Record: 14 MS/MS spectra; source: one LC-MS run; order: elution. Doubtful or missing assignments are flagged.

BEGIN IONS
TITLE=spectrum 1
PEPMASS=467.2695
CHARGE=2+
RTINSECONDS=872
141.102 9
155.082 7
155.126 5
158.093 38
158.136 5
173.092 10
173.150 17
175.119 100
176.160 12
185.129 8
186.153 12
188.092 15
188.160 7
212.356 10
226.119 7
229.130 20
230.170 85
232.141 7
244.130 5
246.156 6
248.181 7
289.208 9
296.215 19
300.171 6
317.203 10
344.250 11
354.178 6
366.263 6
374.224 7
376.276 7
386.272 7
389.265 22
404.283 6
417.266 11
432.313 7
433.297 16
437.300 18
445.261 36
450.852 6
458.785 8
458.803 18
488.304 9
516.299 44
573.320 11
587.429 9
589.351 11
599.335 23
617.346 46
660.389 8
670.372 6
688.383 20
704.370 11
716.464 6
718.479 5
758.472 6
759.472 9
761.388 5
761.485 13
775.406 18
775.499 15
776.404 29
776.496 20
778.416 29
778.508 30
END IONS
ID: [TMT6plex]-SGAATAAR (almost certain)
Theoretical neutral mass: 932.5242 Da | Error: +0.2 ppm | Bond coverage: 7 of 7 | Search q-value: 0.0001
Peak annotations: 175.119 y1, 246.156 y2, 317.203 b1, 374.224 b2, 445.261 b3, 516.299 b4, 617.346 b5, 688.383 b6, 158.093 y1-NH3, 229.130 y2-NH3, 300.171 y3-NH3, 599.335 b5-H2O, 670.372 b6-H2O, 289.208 a1, 417.266 a3, 488.304 a4, 589.351 a5, 660.389 a6, 226.119 internal AAT-H2O, 244.130 internal AAT, 230.170 whole tag

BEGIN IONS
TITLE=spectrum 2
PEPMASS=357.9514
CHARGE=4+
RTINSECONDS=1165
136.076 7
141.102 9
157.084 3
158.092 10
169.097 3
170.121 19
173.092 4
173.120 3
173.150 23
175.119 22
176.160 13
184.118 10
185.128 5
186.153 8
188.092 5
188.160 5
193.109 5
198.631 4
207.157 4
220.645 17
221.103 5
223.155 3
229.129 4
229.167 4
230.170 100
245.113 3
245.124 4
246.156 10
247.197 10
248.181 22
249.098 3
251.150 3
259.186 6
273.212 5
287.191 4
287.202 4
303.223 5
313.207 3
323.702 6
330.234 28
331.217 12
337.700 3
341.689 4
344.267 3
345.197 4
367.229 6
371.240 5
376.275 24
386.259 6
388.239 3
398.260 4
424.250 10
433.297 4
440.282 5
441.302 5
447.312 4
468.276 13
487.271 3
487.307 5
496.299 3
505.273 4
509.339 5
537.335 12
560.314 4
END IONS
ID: [TMT6plex]-HGIHMQHIAR (almost certain)
Theoretical neutral mass: 1427.7771 Da | Error: -0.4 ppm | Bond coverage: 7 of 9 | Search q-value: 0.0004
Peak annotations: 175.119 y1, 246.156 y2, 496.299 y4, 367.229 b1, 184.118 b1²⁺, 424.250 b2, 537.335 b3, 337.700 b4²⁺, 158.092 y1-NH3, 229.129 y2-NH3, 509.339 a3, 230.170 whole tag

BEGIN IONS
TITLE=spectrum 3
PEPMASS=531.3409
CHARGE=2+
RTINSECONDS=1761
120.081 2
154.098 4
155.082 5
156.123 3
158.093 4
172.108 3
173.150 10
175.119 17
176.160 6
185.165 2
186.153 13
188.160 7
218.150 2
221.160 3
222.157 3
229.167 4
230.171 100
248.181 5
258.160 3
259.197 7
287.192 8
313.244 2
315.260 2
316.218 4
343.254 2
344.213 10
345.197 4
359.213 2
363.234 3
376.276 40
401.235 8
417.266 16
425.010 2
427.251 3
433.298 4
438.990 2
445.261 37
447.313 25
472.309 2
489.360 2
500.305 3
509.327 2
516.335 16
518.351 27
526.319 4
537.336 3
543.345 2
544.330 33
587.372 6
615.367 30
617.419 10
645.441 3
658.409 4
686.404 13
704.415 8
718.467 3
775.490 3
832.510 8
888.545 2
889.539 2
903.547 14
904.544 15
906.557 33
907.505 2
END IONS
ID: [TMT6plex]-GGTVAAK[TMT6plex] (almost certain)
Theoretical neutral mass: 1060.6646 Da | Error: +2.5 ppm | Bond coverage: 6 of 6 | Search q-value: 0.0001
Peak annotations: 376.276 y1, 447.313 y2, 518.351 y3, 617.419 y4, 718.467 y5, 775.490 y6, 287.192 b1, 344.213 b2, 445.261 b3, 544.330 b4, 615.367 b5, 686.404 b6, 427.251 b3-H2O, 526.319 b4-H2O, 259.197 a1, 316.218 a2, 417.266 a3, 516.335 a4, 587.372 a5, 658.409 a6, 230.171 whole tag

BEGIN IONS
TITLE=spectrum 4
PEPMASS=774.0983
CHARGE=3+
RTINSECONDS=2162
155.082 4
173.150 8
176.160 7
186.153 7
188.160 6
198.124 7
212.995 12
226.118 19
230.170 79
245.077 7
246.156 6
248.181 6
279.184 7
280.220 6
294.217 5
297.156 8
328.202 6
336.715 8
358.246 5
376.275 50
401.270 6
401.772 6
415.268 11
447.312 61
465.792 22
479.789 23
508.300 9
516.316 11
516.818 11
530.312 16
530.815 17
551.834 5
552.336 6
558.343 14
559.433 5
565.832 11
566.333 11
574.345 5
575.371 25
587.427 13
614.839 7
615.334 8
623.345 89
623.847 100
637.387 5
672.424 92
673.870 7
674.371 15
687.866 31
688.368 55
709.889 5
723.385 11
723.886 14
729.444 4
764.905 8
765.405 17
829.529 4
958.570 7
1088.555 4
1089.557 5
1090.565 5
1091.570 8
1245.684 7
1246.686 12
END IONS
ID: [TMT6plex]-K[TMT6plex]QNETADEATTPQAK[TMT6plex] via the M+1 peak (highly likely)
Theoretical neutral mass: 2318.2686 Da | Bond coverage: 13 of 14
Peak annotations: 376.275 y1, 447.312 y2, 575.371 y3, 672.424 y4, 336.715 y4²⁺, 587.427 b1, 294.217 b1²⁺, 358.246 b2²⁺, 829.529 b3, 415.268 b3²⁺, 958.570 b4, 479.789 b4²⁺, 530.312 b5²⁺, 565.832 b6²⁺, 1245.684 b7, 623.345 b7²⁺, 687.866 b8²⁺, 723.385 b9²⁺, 558.343 y3-NH3, 328.202 y4-NH3²⁺, 764.905 b10-H2O²⁺, 559.433 a1, 198.124 internal PQ-CO, 226.118 internal PQ, 245.077 internal DE, 297.156 internal PQA, 230.170 whole tag, 530.815 b5²⁺ isotope, 566.333 b6²⁺ isotope, 623.847 b7²⁺ isotope, 688.368 b8²⁺ isotope, 723.886 b9²⁺ isotope, 765.405 b10-H2O²⁺ isotope, 1246.686 b7 isotope

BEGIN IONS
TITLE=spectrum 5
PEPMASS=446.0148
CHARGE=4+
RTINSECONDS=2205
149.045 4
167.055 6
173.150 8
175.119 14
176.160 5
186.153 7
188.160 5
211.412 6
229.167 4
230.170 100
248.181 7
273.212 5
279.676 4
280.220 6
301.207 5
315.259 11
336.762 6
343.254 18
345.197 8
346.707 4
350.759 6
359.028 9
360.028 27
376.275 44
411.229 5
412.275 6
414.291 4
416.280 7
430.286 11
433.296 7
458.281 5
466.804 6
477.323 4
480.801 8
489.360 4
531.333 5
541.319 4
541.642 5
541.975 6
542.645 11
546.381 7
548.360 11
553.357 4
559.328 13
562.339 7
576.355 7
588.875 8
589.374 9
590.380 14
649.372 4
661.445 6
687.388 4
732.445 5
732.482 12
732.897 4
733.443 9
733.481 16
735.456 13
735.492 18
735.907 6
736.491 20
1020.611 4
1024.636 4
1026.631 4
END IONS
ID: [TMT6plex]-K[TMT6plex]LMEEC[Carbamidomethyl]K[TMT6plex]R (highly likely)
Theoretical neutral mass: 1780.0308 Da | Error: -0.4 ppm | Bond coverage: 5 of 7 | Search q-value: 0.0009
Peak annotations: 175.119 y1, 346.707 y3²⁺, 411.229 y4²⁺, 350.759 b2²⁺, 416.280 b3²⁺, 480.801 b4²⁺, 230.170 whole tag

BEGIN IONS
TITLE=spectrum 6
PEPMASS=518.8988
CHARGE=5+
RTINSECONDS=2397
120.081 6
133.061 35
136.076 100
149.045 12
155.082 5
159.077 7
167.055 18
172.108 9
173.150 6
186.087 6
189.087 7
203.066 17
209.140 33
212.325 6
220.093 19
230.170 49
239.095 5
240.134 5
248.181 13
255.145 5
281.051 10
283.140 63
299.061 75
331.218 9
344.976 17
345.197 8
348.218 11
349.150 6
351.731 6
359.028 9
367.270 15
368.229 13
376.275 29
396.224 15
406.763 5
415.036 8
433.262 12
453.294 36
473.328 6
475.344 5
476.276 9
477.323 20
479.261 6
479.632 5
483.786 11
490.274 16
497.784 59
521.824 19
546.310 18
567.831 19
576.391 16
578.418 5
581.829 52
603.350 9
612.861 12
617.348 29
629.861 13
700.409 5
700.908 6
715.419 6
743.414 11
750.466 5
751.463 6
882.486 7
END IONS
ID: [TMT6plex]-DK[TMT6plex]YEPAAVSEHGDK[TMT6plex]K[TMT6plex] (almost certain)
Theoretical neutral mass: 2589.4574 Da | Error: +0.1 ppm | Bond coverage: 12 of 14 | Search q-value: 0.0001
Peak annotations: 376.275 y1, 367.270 y2²⁺, 453.294 y4²⁺, 521.824 y5²⁺, 348.218 y5³⁺, 629.861 y7²⁺, 345.197 b1, 351.731 b2²⁺, 433.262 b3²⁺, 497.784 b4²⁺, 546.310 b5²⁺, 581.829 b6²⁺, 617.348 b7²⁺, 240.134 internal PAA, 136.076 Y immonium, 230.170 whole tag

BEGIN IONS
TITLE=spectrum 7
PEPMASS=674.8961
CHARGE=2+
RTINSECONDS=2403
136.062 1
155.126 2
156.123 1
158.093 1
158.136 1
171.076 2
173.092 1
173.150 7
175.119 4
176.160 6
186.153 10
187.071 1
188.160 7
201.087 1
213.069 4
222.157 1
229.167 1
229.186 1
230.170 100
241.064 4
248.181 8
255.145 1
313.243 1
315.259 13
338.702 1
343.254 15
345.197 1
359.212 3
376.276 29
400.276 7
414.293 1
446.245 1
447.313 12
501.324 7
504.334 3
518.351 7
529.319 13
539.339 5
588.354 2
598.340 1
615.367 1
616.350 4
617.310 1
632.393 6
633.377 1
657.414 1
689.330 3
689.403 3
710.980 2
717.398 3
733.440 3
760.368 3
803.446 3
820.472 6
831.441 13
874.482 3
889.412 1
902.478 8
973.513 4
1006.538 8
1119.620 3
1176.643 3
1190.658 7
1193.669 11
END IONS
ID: [TMT6plex]-LGESTNAAK[TMT6plex] (almost certain)
Theoretical neutral mass: 1347.7764 Da | Error: +0.9 ppm | Bond coverage: 8 of 8 | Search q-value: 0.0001
Peak annotations: 376.276 y1, 447.313 y2, 518.351 y3, 632.393 y4, 733.440 y5, 820.472 y6, 1006.538 y8, 343.254 b1, 400.276 b2, 529.319 b3, 616.350 b4, 717.398 b5, 831.441 b6, 902.478 b7, 973.513 b8, 615.367 y4-NH3, 803.446 y6-NH3, 598.340 b4-H2O, 315.259 a1, 501.324 a3, 588.354 a4, 689.403 a5, 874.482 a7, 187.071 internal GE, 230.170 whole tag

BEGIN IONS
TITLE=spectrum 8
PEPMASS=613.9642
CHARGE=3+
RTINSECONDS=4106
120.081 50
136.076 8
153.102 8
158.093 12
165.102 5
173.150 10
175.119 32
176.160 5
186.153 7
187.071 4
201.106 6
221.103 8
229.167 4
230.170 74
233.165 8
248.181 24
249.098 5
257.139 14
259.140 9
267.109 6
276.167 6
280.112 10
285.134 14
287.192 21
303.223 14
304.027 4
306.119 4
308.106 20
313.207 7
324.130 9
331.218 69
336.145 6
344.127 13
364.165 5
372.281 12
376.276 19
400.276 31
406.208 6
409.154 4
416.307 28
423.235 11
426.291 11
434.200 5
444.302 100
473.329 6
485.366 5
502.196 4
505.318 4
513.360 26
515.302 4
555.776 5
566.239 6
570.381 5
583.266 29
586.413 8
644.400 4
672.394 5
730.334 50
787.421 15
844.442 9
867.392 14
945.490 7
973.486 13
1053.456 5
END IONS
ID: [TMT6plex]-TIPMDGEHFC[Carbamidomethyl]FTR (almost certain)
Theoretical neutral mass: 1838.8647 Da | Error: +3.3 ppm | Bond coverage: 11 of 12 | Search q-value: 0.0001
Peak annotations: 175.119 y1, 276.167 y2, 423.235 y3, 583.266 y4, 730.334 y5, 867.392 y6, 434.200 y6²⁺, 1053.456 y8, 331.218 b1, 444.302 b2, 672.394 b4, 787.421 b5, 844.442 b6, 973.486 b7, 555.776 b8²⁺, 158.093 y1-NH3, 259.140 y2-NH3, 406.208 y3-NH3, 566.239 y4-NH3, 426.291 b2-H2O, 303.223 a1, 416.307 a2, 513.360 a3, 644.400 a4, 945.490 a7, 187.071 internal GE, 249.098 internal EH-H2O, 257.139 internal HF-CO, 267.109 internal EH, 280.112 internal FC[Carbamidomethyl]-CO, 285.134 internal HF, 306.119 internal GEH-H2O, 308.106 internal FC[Carbamidomethyl], 324.130 internal GEH, 344.127 internal PMD, 409.154 internal C[Carbamidomethyl]FT, 120.081 F immonium, 230.170 whole tag

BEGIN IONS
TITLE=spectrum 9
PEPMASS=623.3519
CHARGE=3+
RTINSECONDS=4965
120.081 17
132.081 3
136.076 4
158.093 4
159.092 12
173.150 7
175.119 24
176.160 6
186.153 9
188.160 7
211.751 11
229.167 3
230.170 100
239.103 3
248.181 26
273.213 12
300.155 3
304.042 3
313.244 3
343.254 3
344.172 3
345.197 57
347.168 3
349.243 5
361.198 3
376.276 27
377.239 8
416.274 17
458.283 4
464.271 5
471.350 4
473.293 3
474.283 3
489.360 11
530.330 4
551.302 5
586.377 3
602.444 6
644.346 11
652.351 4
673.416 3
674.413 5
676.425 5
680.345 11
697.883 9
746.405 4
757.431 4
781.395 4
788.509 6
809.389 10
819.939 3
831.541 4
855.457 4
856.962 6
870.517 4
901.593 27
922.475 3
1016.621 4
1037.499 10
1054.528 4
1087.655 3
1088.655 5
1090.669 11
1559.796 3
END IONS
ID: [TMT6plex]-FSSEELDK[TMT6plex]LWR (almost certain)
Theoretical neutral mass: 1867.0245 Da | Error: +5.0 ppm | Bond coverage: 10 of 10 | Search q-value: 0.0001
Peak annotations: 175.119 y1, 361.198 y2, 474.283 y3, 831.541 y4, 416.274 y4²⁺, 530.330 y6²⁺, 746.405 y10²⁺, 377.239 b1, 464.271 b2, 551.302 b3, 680.345 b4, 809.389 b5, 922.475 b6, 1037.499 b7, 697.883 b8²⁺, 158.093 y1-NH3, 344.172 y2-NH3, 349.243 a1, 652.351 a4, 781.395 a5, 586.377 internal LDK[TMT6plex], 120.081 F immonium, 159.092 W immonium, 230.170 whole tag

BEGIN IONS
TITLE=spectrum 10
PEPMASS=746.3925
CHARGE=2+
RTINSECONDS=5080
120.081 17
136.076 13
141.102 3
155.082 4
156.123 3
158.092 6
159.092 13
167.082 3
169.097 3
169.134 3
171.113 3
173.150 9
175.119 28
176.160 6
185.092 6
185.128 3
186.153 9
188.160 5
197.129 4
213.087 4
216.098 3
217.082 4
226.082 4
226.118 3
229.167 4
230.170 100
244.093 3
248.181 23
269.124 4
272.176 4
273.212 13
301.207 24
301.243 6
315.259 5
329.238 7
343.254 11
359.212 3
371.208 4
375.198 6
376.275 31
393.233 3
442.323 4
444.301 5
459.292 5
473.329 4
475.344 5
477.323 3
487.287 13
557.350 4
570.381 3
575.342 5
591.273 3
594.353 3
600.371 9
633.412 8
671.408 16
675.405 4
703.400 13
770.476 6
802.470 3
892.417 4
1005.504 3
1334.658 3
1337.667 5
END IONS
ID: [TMT6plex]-AWIAVMSEAER (almost certain)
Theoretical neutral mass: 1490.7754 Da | Error: -3.3 ppm | Bond coverage: 8 of 10 | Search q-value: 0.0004
Peak annotations: 175.119 y1, 375.198 y3, 591.273 y5, 892.417 y8, 1005.504 y9, 301.207 b1, 487.287 b2, 600.371 b3, 671.408 b4, 770.476 b5, 158.092 y1-NH3, 273.212 a1, 459.292 a2, 371.208 internal WIA, 159.092 W immonium, 230.170 whole tag

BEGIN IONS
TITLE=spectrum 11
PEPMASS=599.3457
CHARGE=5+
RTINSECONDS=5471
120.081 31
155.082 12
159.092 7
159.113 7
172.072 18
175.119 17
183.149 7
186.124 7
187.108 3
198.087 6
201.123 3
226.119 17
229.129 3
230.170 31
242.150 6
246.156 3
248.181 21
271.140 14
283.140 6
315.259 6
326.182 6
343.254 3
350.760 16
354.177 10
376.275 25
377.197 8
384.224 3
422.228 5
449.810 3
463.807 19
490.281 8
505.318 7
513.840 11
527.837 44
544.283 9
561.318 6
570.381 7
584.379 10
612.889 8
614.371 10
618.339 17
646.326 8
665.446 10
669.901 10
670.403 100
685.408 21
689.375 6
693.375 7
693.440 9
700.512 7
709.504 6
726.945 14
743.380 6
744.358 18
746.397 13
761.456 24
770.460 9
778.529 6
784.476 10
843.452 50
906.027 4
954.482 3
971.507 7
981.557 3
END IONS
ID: [TMT6plex]-LK[TMT6plex]PEQLGDISVGNVLQPGAGAIMAR (almost certain)
Theoretical neutral mass: 2991.6945 Da | Error: -0.8 ppm | Bond coverage: 19 of 24 | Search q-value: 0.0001
Peak annotations: 175.119 y1, 246.156 y2, 377.197 y3, 490.281 y4, 561.318 y5, 618.339 y6, 689.375 y7, 746.397 y8, 843.452 y9, 422.228 y9²⁺, 971.507 y10, 343.254 b1, 700.512 b2, 350.760 b2²⁺, 463.807 b4²⁺, 527.837 b5²⁺, 584.379 b6²⁺, 612.889 b7²⁺, 670.403 b8²⁺, 726.945 b9²⁺, 770.460 b10²⁺, 229.129 y2-NH3, 954.482 y10-NH3, 761.456 b10-H2O²⁺, 315.259 a1, 155.082 internal PG, 159.113 internal SV-CO, 172.072 internal GN, 187.108 internal SV, 201.123 internal IS, 226.119 internal QP, 242.150 internal QL, 271.140 internal VGN, 283.140 internal QPG, 354.177 internal QPGA, 384.224 internal GNVL, 230.170 whole tag

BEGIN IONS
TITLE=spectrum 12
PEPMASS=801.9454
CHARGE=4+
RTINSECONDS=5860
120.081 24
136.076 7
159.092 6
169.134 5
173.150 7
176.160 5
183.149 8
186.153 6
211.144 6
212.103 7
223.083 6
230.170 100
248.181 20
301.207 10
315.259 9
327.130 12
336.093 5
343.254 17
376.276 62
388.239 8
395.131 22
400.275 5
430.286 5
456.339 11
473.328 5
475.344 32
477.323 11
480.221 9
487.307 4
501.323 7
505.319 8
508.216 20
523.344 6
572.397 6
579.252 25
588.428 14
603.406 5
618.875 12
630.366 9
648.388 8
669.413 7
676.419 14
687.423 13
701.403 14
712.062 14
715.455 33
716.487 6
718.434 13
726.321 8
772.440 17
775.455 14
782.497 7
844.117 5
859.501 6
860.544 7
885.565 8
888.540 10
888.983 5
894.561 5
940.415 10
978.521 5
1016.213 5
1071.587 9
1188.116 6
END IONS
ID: [TMT6plex]-ASLEAAIADAEQRGEMAIK[TMT6plex]DAQTK[TMT6plex] (highly likely)
Theoretical neutral mass: 3203.7429 Da | Error: +3.0 ppm | Bond coverage: 10 of 23 | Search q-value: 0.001
Peak annotations: 376.276 y1, 477.323 y2, 676.419 y4, 712.062 y15³⁺, 301.207 b1, 388.239 b2, 501.323 b3, 630.366 b4, 701.403 b5, 772.440 b6, 1071.587 b9, 473.328 a3, 230.170 whole tag

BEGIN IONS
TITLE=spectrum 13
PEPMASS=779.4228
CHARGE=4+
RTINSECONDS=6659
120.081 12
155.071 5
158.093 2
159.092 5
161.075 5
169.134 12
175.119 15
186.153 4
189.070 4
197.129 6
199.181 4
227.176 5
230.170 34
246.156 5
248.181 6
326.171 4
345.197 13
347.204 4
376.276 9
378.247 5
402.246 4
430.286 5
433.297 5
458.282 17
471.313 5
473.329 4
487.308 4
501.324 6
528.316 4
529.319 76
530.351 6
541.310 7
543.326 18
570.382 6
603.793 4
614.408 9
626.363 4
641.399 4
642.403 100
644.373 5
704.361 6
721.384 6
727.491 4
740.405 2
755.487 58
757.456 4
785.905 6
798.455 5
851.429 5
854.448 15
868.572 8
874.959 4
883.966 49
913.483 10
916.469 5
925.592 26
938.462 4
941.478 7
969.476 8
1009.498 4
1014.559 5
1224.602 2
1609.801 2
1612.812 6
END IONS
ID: [TMT6plex]-DLAILLGMLDPVEK[TMT6plex]DDNNM[Oxidation]PVTAR (more likely than not); alternatively [TMT6plex]-DLAILLGM[Oxidation]LDPVEK[TMT6plex]DDNNMPVTAR (less likely)
The doubt is over which residue is modified.
Peak annotations for the first candidate: 175.119 y1, 246.156 y2, 347.204 y3, 543.326 y5, 345.197 b1, 458.282 b2, 529.319 b3, 642.403 b4, 755.487 b5, 868.572 b6, 925.592 b7, 158.093 y1-NH3, 626.363 y6-CH4SO, 740.405 y7-CH4SO, 854.448 y8-CH4SO, 969.476 y9-CH4SO, 430.286 a2, 501.324 a3, 614.408 a4, 727.491 a5, 161.075 internal GM-CO, 169.134 internal PV-CO, 189.070 internal GM, 197.129 internal PV, 199.181 internal IL-CO, 227.176 internal IL, 326.171 internal LDP, 487.308 internal EK[TMT6plex], 798.455 internal PVEK[TMT6plex]D, 913.483 internal PVEK[TMT6plex]DD, 230.170 whole tag

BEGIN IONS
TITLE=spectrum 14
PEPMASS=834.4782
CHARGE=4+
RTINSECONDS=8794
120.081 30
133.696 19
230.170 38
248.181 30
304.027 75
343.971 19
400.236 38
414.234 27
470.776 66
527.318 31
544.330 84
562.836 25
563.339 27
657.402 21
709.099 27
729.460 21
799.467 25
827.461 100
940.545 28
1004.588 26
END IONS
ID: [TMT6plex]-ASVGPWLLALFIFVVC[Carbamidomethyl]GSAIFQIIQSIR (about even)
Peak annotations: 729.460 y6, 1004.588 y8, 544.330 b4, 827.461 b6, 940.545 b7, 799.467 a6, 120.081 F immonium, 230.170 whole tag

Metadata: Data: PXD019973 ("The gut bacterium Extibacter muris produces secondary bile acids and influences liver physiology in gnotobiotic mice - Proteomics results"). Species: Mus musculus. Conditions of this sample: material: liver. Cleaved with trypsin. Data acquired on Q Exactive HF.